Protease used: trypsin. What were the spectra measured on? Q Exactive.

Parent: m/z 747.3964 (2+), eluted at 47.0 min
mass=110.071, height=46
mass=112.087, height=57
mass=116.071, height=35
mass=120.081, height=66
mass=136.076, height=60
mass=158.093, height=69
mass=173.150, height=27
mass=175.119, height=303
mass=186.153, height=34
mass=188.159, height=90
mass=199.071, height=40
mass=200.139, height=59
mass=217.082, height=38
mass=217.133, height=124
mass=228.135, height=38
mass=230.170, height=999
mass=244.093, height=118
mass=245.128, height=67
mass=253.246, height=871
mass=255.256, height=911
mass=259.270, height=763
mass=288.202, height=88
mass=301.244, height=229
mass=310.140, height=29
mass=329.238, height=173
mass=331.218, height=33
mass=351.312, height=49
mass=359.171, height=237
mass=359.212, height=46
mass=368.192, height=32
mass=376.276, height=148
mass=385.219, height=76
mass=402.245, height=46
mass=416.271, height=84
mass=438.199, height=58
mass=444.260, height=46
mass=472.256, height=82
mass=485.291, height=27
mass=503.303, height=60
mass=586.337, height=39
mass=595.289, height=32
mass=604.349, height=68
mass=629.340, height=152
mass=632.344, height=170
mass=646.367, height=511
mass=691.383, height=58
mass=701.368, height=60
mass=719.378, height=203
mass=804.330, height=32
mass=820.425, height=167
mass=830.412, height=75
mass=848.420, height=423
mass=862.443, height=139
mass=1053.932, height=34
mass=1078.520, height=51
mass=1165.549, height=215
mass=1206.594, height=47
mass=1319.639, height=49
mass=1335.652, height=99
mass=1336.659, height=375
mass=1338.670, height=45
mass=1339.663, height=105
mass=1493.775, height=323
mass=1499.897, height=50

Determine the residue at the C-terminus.
R, that is, arginine.

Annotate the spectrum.
y1 175.119
y2 288.202
y3 402.245
y5 646.367
y7 862.443
y9 1078.520
y10 1165.549
b1 329.238
b2 416.271
b3 503.303
b4 632.344
b5 719.378
b6 848.420
b9 1206.594
y1-NH3 158.093
y3-NH3 385.219
y5-NH3 629.340
b3-H2O 485.291
b5-H2O 701.368
b6-H2O 830.412
a1 301.244
a4 604.349
a5 691.383
a6 820.425
precursor 1493.775
int(PFN) 359.171
int(PFNL) 472.256
immonium R-NH3 112.087
immonium F 120.081
intact tag 230.170

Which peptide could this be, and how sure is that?
  (+229.16)-VSSESEPFNLR (confidence 99%)

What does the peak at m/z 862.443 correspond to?
What appears at m/z 862.443 is y7, namely the last 7 residues (SEPFNLR), charge 1+.

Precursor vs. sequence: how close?
Expected m/z 747.3935; deviation +3.9 ppm.